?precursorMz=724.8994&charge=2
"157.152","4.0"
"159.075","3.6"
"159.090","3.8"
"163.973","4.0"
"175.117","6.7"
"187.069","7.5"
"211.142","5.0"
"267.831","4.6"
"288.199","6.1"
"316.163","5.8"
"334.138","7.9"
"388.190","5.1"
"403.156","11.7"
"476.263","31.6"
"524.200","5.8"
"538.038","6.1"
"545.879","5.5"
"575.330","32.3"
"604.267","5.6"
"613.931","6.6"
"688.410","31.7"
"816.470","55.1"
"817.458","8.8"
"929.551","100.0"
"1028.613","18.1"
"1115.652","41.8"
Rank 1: GEFSVLQLVGMLR
How sure: 99%
Not ruled out: none
Monoisotopic mass: 1447.7857 Da
Precursor mass error: -1.0 ppm
Bond coverage: 10 of 12
Peptide ends: one end was not made by the enzyme
Order not shown by the fragments: G1-E2, G10-M11
Fragment annotation: a2 159.075, y1 175.117, b2 187.069, y2 288.199, b3 334.138, b4-H2O 403.156, y4 476.263, y5 575.330, y6 688.410, y7 816.470, y8 929.551, y9 1028.613, y10 1115.652

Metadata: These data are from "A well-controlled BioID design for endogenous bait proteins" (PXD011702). Taxon: Homo sapiens. Recorded for this sample: strain: HCT116; material: cells; treatment: doxorubicin and biotin; dose: doxorubicin 1 µM; biotin 50 µM; time: 24 h; medium: McCoy's 5A with dialyzed FBS; extract: streptavidin enrichment of biotinylated proteins. The protease here was trypsin. Acquisition instrument: Q Exactive. Peaks come from MaxQuant's processed lists, in which most multiply charged fragments are given as 1+.